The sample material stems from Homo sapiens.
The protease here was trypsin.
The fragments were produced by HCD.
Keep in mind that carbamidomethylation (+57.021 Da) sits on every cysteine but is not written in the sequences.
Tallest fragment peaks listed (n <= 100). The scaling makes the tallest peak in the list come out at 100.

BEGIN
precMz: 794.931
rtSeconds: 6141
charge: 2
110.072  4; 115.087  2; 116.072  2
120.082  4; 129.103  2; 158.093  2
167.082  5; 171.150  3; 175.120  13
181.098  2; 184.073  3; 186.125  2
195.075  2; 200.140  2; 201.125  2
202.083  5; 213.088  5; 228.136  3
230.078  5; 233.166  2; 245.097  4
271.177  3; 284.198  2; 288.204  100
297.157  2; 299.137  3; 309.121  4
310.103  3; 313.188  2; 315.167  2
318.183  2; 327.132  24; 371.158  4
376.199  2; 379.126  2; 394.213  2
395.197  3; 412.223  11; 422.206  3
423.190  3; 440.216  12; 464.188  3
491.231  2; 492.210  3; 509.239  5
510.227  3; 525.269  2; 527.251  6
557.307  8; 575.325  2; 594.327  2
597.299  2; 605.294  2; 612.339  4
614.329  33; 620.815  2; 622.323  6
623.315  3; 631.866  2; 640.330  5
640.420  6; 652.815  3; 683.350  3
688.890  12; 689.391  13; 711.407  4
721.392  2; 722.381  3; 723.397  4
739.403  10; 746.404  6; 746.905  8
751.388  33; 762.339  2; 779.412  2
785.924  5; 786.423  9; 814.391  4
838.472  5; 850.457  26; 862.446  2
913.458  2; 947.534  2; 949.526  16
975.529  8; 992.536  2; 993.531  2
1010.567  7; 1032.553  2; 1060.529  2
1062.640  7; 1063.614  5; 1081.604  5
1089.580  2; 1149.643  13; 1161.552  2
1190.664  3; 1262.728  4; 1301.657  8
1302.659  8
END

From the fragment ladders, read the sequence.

For the precursor at m/z 794.931 in charge state 2+, the neutral mass is 1587.847 Da.

y series read C-terminus first; origin at water plus a proton (19.018):
y1 175.120: +156.102 = R
y2 288.204: +113.084 = L/I
y? 557.307: +269.103 = an unread stretch
y? 614.329: +57.022 = G
y? 751.388: +137.059 = H
y? 850.457: +99.069 = V
y? 949.526: +99.069 = V
y? 1149.643: +200.117 = perhaps L/I + S, or T + V (order unknown)
y? 1262.728: +113.085 = L/I
Delta (MH+ - last y): 326.13 = possibly Y + Y

b ions in order from the N-terminus, measured from a proton (1.007):
b2 213.088: +212.081 = perhaps D + P (order unknown)
b3 327.132: +114.044 = N
b4 440.216: +113.084 = L/I
b5 527.251: +87.035 = S
b6 640.330: +113.079 = L/I
b7 739.403: +99.073 = V
b8 838.472: +99.069 = V
b9 975.529: +137.057 = H
b10 1032.553: +57.024 = G
b? 1301.657: +269.104 = an unread stretch
From the last b ion up to MH+ less water: 269.19 = perhaps L/I + R (order unknown)

What the steps support is [212.081 Da]NLSLVVHG[269.104 Da]LR; they leave the rest open. Each L may be isoleucine.

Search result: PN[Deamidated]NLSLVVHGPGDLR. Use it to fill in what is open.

- PN[Deamidated]: calculated 212.080, observed 212.081
- PGD: calculated 269.101, observed 269.104
Its calculated mass is 1587.837 Da, and the precursor gives 1587.847.

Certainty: high
Assigned peaks:
- y(1), 175.120
- y(2), 288.204
- y(5), 557.307
- y(6), 614.329
- y(7), 751.388
- y(7) 2+, 376.199
- y(8), 850.457
- y(9), 949.526
- y(11), 1149.643
- y(11) 2+, 575.325
- y(12), 1262.728
- y(12) 2+, 631.866
- y(13) 2+, 688.890
- y(14) 2+, 746.404
- b(2), 213.088
- b(3), 327.132
- b(4), 440.216
- b(5), 527.251
- b(6), 640.330
- b(7), 739.403
- b(8), 838.472
- b(9), 975.529
- b(10), 1032.553
- b(13), 1301.657
- y(1)-NH3, 158.093
- y(2)-NH3, 271.177
- y(6)-NH3, 597.299
- b(2)-H2O, 195.075
- b(3)-H2O, 309.121
- b(3)-NH3, 310.103
- b(4)-H2O, 422.206
- b(4)-NH3, 423.190
- b(5)-H2O, 509.239
- b(5)-NH3, 510.227
- b(6)-H2O, 622.323
- b(7)-H2O, 721.392
- b(7)-NH3, 722.381
- a(3), 299.137
- a(4), 412.223
- a(6), 612.339
- a(7), 711.407
- a(9), 947.534
- p-H2O 2+, 785.924
- p-NH3 2+, 786.423
- int. NL-CO, 200.140
- int. LS, 201.125
- int. N[Deamidated]N-CO, 202.083
- int. NL, 228.136
- int. N[Deamidated]N, 230.078
- int. NLS-H2O, 297.157
- int. NLS, 315.167
- immonium H, 110.072
- y(13) 2+ M+1, 689.391
- y(14) 2+ M+1, 746.905
- b(13) M+1, 1302.659